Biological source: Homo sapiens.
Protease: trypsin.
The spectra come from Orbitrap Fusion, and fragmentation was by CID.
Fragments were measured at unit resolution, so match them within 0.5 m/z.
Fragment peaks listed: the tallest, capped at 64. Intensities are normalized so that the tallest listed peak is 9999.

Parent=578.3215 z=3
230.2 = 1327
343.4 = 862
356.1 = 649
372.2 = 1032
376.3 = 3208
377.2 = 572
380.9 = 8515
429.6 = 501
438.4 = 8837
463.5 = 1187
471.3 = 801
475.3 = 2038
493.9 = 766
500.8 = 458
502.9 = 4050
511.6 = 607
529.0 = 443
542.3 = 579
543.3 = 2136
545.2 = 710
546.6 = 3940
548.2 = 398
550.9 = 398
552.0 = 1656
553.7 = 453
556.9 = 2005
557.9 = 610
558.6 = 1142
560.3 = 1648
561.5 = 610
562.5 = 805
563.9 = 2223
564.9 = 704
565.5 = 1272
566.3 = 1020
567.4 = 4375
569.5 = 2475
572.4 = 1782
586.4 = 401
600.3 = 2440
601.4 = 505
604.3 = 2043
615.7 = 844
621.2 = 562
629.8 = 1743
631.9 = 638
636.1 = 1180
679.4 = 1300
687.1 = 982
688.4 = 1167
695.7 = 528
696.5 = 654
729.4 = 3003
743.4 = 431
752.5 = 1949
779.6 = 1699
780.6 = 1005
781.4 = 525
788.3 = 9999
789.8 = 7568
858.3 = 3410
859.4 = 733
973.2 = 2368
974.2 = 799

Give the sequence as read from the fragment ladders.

Precursor record: m/z 578.3215 | charge 3+ | neutral mass 1731.943 Da.

y series, read from the C-terminus, beginning at water plus a proton (19.018):
y1 376.3: +357.3 = K(+229.16)
y2 475.3: +99.0 = V
y3 604.3: +129.0 = E
Step from the final y ion to the whole peptide (MH+): 1128.6 = a gap (residues unknown)

b series, read from the N-terminus, starting from a proton (1.007):
b1 343.4: +342.4 = L/I with the terminal +229.16
b2 471.3: +127.9 = Q
b3 600.3: +129.0 = E
b4 729.4: +129.1 = E
b5 858.3: +128.9 = E

Across the two ladders, b 858.3 to the complement of y 604.3: 271.4 = a gap (could be D + R, in either order)

Result: (+229.16)-LQEEE(271.4 Da)EVK(+229.16), incomplete where a mass is shown. L stands for leucine or isoleucine, which have the same mass.

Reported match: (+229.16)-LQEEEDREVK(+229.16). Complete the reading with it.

Gap 271.4 -> DR (271.128)
Peptide mass: 1731.941 Da (calculated).

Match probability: 0.99
Matched peaks:
  343.4 b1
  376.3 y1
  377.2 y1 13C
  380.9 y4²⁺
  438.4 y5²⁺
  471.3 b2
  475.3 y2
  502.9 y6²⁺
  565.5 b7²⁺
  567.4 y7²⁺
  586.4 y3-H2O
  600.3 b3
  601.4 b3 13C
  604.3 y3
  629.8 b8²⁺
  631.9 y8²⁺
  679.4 b9²⁺
  729.4 b4
  743.4 y4-NH3
  858.3 b5
  859.4 b5 13C